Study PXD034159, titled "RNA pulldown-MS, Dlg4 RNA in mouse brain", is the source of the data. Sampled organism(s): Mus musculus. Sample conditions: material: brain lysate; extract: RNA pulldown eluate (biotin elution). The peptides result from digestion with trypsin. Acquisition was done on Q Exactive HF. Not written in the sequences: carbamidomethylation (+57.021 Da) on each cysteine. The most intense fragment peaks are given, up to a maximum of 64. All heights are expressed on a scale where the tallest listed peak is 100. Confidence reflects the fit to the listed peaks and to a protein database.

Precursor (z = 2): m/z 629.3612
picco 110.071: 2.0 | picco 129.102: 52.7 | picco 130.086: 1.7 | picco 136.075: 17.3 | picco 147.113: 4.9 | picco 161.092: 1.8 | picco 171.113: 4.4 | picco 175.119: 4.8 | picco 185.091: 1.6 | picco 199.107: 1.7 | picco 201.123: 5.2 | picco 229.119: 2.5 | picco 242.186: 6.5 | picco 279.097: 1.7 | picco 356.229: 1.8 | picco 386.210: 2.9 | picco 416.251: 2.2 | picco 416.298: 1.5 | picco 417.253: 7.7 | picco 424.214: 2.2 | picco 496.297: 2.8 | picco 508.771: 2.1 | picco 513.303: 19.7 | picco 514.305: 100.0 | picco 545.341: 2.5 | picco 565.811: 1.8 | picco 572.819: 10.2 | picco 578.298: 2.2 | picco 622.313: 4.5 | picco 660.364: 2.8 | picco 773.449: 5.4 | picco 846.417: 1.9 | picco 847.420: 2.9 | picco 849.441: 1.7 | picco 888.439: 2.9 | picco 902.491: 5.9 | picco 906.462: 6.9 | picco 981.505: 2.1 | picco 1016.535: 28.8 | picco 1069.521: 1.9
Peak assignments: 147.113 [y1 +K], 416.298 [y3 +LR], 545.341 [y4 +E], 660.364 [y5 +N[Deamidated]], 773.449 [y6 +L], 902.491 [y7 +E], 1016.535 [y8 +N], 508.771 [y8++], 572.819 [y9++ +K], 242.186 [b2 +LK], 356.229 [b3 +N], 129.102 [y1-H2O], 130.086 [y1-NH3]
Rank 1: LKNELN[Deamidated]ELRK
Posterior probability: 0.99
PTMs: deamidation on N6 | Molecular formula: C54H96N16O18 | Calculated monoisotopic mass: 1256.7089 Da | Precursor error: -0.8 ppm | Backbone bonds with an ion: 8 of 9 | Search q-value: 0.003